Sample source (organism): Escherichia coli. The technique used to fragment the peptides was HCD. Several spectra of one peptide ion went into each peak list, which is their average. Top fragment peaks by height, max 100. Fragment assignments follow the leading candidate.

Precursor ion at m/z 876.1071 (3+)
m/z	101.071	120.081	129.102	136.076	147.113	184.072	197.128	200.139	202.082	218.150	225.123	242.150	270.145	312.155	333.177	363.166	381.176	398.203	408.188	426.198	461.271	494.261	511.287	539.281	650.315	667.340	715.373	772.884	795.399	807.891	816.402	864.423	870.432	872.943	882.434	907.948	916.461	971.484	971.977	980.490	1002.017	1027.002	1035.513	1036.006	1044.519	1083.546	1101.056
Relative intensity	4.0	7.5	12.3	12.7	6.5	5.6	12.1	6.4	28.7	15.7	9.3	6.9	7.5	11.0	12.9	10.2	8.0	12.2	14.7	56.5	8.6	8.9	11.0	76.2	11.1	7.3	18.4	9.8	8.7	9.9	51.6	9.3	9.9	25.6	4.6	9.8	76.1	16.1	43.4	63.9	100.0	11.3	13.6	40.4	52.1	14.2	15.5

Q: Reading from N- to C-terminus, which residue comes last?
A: Lysine, symbol K.

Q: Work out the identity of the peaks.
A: 101.071 [immonium Q] | 129.102 [y_1-H2O] | 147.113 [y_1] | 184.072 [internal-SN-H2O] | 197.128 [a_2] | 200.139 [y_2-H2O] | 202.082 [internal-SN] | 218.150 [y_2] | 225.123 [b_2] | 242.150 [internal-LQ] | 312.155 [b_3] | 333.177 [y_3] | 398.203 [a_4] | 408.188 [b_4-H2O] | 426.198 [b_4] | 461.271 [y_4] | 511.287 [a_5] | 539.281 [b_5] | 650.315 [b_6-NH3] | 667.340 [b_6] | 715.373 [y_13 2+] | 772.884 [y_14 2+] | 795.399 [b_7] | 807.891 [y_15-NH3 2+] | 816.402 [y_15 2+] | 864.423 [b_8-H2O] | 870.432 [prec-NH3 3+] | 872.943 [y_16 2+] | 882.434 [b_8] | 907.948 [y_17-NH3 2+] | 916.461 [y_17 2+] | 971.484 [y_18-H2O 2+] | 971.977 [y_18-NH3 2+] | 980.490 [y_18 2+] | 1035.513 [y_19-H2O 2+] | 1036.006 [y_19-NH3 2+] | 1044.519 [y_19 2+] | 1101.056 [y_20 2+]

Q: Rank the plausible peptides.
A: Q[Gln->pyro-Glu]ISNLQQSISDAEQRGENALKDAK 0.99

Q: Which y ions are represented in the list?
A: y1, y2, y3, y4, y13, y14, y15, y16, y17, y18, y19 and y20.

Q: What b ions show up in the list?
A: b2, b3, b4, b5, b6, b7 and b8.